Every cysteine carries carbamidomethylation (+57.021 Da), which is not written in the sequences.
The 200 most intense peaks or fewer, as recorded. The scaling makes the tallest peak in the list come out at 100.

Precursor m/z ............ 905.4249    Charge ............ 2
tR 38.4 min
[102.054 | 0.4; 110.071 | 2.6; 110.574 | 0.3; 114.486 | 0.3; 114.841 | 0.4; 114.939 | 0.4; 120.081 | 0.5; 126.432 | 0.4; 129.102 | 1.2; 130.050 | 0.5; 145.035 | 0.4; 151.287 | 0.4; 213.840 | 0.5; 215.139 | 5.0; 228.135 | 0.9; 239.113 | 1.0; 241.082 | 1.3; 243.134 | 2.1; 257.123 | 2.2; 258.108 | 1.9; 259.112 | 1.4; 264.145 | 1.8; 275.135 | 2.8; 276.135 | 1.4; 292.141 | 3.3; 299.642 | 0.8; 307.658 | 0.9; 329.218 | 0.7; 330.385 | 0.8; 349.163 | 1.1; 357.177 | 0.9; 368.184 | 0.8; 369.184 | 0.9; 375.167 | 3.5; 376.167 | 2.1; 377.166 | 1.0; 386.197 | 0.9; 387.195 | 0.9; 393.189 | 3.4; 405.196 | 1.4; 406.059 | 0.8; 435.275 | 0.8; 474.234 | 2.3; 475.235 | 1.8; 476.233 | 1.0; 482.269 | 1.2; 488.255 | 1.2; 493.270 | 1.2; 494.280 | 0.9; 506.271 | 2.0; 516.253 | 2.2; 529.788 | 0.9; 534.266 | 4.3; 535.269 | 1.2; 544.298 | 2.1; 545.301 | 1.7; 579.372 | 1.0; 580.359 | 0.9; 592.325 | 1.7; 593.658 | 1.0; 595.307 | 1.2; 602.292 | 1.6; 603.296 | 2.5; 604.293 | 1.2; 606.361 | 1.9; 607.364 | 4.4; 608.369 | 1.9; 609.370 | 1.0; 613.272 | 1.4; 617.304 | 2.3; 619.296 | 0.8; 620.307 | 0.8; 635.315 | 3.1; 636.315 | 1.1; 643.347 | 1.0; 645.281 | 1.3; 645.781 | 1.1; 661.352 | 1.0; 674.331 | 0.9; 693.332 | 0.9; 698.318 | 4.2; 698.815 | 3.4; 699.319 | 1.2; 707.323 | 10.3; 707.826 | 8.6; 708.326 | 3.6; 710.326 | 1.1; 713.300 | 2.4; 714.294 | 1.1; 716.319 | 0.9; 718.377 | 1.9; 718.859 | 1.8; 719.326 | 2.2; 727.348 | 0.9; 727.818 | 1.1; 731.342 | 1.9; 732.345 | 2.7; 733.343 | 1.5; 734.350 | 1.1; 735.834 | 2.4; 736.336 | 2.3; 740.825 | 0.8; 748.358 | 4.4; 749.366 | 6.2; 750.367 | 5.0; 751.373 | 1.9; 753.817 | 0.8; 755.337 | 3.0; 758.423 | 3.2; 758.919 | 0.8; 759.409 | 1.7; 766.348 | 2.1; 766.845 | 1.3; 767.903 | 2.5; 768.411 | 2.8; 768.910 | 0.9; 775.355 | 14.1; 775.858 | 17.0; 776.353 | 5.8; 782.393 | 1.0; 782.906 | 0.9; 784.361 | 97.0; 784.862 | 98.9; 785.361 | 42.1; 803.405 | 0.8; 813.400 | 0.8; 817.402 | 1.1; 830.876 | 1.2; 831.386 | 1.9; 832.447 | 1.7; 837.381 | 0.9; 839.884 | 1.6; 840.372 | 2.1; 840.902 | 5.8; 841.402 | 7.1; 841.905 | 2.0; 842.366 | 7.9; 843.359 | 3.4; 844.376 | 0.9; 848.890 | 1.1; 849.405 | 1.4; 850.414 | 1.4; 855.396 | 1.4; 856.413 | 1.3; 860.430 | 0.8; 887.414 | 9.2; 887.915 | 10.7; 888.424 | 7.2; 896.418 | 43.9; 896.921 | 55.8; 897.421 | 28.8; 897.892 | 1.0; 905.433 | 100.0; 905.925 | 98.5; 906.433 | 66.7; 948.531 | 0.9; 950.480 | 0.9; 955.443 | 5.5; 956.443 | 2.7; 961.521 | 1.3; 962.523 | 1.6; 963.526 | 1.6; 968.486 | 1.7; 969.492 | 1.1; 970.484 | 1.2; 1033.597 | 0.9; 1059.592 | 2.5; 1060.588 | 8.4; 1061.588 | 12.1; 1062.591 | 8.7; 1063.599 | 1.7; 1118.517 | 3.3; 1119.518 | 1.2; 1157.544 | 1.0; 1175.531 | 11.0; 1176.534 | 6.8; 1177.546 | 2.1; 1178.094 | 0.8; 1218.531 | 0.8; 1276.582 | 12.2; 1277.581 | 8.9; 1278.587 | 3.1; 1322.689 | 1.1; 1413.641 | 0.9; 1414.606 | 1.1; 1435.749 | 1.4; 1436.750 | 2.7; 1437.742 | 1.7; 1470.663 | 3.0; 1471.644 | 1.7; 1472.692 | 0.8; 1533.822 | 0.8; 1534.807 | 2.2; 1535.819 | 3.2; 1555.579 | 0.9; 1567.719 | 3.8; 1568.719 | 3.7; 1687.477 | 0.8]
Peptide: ELPGHTGYLSCCRFL
Confidence: 99%
Competing matches: nothing close
Chemical formula: C79H120N22O23S2
Calculated mass: 1808.8338 Da
Bond coverage: 14 of 14
Precursor neutral mass: 1808.835 Da
Order taken from the database: none
Annotation:
102.054 → a1
110.071 → imm H
120.081 → imm F
215.139 → a2
239.113 → internal-HT
243.134 → b2
292.141 → internal-PGH
393.189 → internal-PGHT
435.275 → y3
506.271 → a5
516.253 → b5-18
534.266 → b5
535.269 → b5 iso1
595.307 → y4
613.272 → internal-PGHTGY
617.304 → b6-18
635.315 → b6
636.315 → b6 iso1
674.331 → b7-18
698.318 → y11-18^2
698.815 → y11-18^2 iso1
699.319 → y11-18^2 iso2
707.323 → y11^2
707.826 → y11^2 iso1
708.326 → y11^2 iso2
735.834 → y12^2
736.336 → y12^2 iso1
755.337 → y5
766.348 → b13^2
766.845 → b13^2 iso1
775.355 → y13-18^2
775.858 → y13-17^2
776.353 → y13-17^2 iso1
784.361 → y13^2
784.862 → y13^2 iso1
785.361 → y13^2 iso2
830.876 → b14-18^2
837.381 → b8-18
839.884 → b14^2
840.902 → y14^2
841.402 → y14^2 iso1
841.905 → y14^2 iso2
842.366 → y6
855.396 → b8
896.418 → precursor-18^2
896.921 → precursor-17^2
897.421 → precursor-17^2 iso1
950.480 → b9-18
955.443 → y7
956.443 → y7 iso1
968.486 → b9
969.492 → b9 iso1
1118.517 → y8
1119.518 → y8 iso1
1175.531 → y9
1176.534 → y9 iso1
1177.546 → y9 iso2
1276.582 → y10
1277.581 → y10 iso1
1278.587 → y10 iso2
1413.641 → y11
1470.663 → y12
1567.719 → y13
1568.719 → y13 iso1

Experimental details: Sample conditions: run type: standard. Fragmentation was done with HCD. The peptides are synthetic standards.